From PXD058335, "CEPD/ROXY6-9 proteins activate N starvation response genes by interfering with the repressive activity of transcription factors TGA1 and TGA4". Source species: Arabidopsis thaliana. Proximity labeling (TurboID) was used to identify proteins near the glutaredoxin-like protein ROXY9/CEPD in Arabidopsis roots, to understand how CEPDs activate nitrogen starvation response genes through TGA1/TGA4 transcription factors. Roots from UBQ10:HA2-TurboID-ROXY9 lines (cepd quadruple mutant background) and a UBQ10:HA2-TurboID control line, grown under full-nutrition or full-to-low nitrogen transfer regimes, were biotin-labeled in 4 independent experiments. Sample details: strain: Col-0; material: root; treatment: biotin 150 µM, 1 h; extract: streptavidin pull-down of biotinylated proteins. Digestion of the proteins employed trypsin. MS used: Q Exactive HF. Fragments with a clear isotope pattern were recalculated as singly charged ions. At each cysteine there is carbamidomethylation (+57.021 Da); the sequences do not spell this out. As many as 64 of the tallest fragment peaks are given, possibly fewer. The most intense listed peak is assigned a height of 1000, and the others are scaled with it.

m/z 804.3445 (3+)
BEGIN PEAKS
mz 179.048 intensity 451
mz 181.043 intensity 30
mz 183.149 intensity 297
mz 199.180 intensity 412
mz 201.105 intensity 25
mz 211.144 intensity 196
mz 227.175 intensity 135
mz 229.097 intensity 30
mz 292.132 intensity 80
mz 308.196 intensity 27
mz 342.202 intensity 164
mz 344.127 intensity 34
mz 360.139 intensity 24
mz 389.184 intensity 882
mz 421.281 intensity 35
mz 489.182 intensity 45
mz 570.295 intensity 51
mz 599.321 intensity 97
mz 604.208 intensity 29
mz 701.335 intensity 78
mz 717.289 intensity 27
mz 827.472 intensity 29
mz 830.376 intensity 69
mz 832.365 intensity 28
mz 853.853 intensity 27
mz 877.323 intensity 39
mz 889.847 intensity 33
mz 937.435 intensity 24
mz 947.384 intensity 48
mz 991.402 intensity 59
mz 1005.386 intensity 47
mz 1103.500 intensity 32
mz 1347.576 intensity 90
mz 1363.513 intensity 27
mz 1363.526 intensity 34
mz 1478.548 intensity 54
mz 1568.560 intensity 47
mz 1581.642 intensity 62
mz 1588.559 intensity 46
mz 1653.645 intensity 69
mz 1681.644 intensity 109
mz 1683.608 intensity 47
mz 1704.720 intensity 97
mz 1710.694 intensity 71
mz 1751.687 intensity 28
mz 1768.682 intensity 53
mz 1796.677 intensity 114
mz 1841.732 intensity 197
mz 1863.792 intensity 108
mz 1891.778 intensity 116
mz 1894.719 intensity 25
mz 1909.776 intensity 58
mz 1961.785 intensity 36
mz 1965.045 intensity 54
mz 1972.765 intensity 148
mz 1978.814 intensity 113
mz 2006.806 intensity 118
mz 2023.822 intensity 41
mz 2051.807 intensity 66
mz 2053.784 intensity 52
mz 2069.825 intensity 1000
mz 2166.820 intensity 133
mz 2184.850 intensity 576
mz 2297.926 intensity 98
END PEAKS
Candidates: {"IIDPMMECLNEWNGAPIPIC plus a calcium ion in place of two protons (+37.947 Da), site not determined": "90%"}
Observed mass: 2410.012 Da
Fragment ions:
179.048: y1
183.149: PI-CO internal
199.180: a2
211.144: PI internal
227.175: b2
292.132: y2
308.196: PIP internal
342.202: b3
344.127: DPM internal
360.139: PMM internal
389.184: y3
421.281: PIPI internal
489.182: PMME internal
570.295: b5
599.321: y5
701.335: b6
830.376: b7
1103.500: b9
1581.642: y13
1710.694: y14
1841.732: y15
1972.765: y16
2051.807: y17-H2O
2069.825: y17
2184.850: y18
2297.926: y19